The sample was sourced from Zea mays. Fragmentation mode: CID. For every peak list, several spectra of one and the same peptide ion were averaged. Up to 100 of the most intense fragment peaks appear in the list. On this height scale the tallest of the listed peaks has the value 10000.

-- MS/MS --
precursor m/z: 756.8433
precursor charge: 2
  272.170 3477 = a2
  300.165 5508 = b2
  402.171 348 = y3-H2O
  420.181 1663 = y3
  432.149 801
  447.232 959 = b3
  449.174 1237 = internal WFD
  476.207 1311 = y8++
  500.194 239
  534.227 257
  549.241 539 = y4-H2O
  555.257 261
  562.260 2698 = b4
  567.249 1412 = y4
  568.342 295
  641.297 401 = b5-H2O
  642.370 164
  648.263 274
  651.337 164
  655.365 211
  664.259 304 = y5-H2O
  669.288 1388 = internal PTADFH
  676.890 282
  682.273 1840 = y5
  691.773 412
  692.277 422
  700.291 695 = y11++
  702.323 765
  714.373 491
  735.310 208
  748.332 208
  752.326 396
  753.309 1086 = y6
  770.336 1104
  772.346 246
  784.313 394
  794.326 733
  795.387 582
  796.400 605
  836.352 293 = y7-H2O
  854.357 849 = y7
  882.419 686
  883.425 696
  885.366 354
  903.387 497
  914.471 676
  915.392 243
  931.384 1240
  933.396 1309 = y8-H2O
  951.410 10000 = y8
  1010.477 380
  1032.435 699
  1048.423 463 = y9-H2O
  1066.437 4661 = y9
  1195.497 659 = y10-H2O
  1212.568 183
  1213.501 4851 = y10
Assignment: LWFDPTADFHTY, probability 0.99
Modifications: none
Calculated monoisotopic mass: 1511.6721 Da
Intensity explained: 76%
Residues whose order the peaks leave open: H10-Y12